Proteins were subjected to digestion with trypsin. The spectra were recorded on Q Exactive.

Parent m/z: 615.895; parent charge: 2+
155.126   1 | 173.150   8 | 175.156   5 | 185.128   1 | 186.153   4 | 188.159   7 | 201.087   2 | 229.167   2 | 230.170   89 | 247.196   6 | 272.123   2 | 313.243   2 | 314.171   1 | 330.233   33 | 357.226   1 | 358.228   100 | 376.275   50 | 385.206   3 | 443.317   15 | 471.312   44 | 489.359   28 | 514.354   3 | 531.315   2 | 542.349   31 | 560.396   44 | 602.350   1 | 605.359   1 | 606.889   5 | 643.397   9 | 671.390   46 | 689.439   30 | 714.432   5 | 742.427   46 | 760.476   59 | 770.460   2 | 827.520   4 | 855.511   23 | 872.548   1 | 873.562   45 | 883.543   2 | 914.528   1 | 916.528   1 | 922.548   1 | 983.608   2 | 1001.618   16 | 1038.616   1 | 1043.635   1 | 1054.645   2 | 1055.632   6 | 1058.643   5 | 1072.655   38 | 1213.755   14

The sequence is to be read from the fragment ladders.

The neutral mass of the precursor (m/z 615.895, 2+) is 1229.775 Da.

y ladder, read from the C-terminal end, beginning with water plus a proton (19.018):
y1 376.275: +357.257 = K(+229.16)
y2 489.359: +113.084 = L/I
y3 560.396: +71.037 = A
y4 689.439: +129.043 = E
y5 760.476: +71.037 = A
y6 873.562: +113.086 = L/I
Interval from the last y ion to the full peptide (MH+): 357.22 = Q with the terminal +229.16

b ladder, starting at 1.007 for a proton, read from the N-terminus:
b1 358.228: +357.221 = Q with the terminal +229.16
b2 471.312: +113.084 = L/I
b3 542.349: +71.037 = A
b4 671.390: +129.041 = E
b5 742.427: +71.037 = A
b6 855.511: +113.084 = L/I
Step from the last b ion to MH+ less water: 357.26 = K(+229.16)

The peptide [+229.1629]-QIAEALK[+229.1629] is the match, with a theoretical mass of 1229.775 Da. Note that the steps do not separate L from I.

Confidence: high, 99%
Assignments:
376.275 → y1
489.359 → y2
560.396 → y3
689.439 → y4
760.476 → y5
873.562 → y6
358.228 → b1
471.312 → b2
542.349 → b3
671.390 → b4
742.427 → b5
855.511 → b6
330.233 → a1
443.317 → a2
514.354 → a3
643.397 → a4
714.432 → a5
827.520 → a6
606.889 → p-H2O²⁺
185.128 → int(IA)
201.087 → int(AE)
272.123 → int(AEA)
314.171 → int(IAE)
385.206 → int(IAEA)
230.170 → tag ion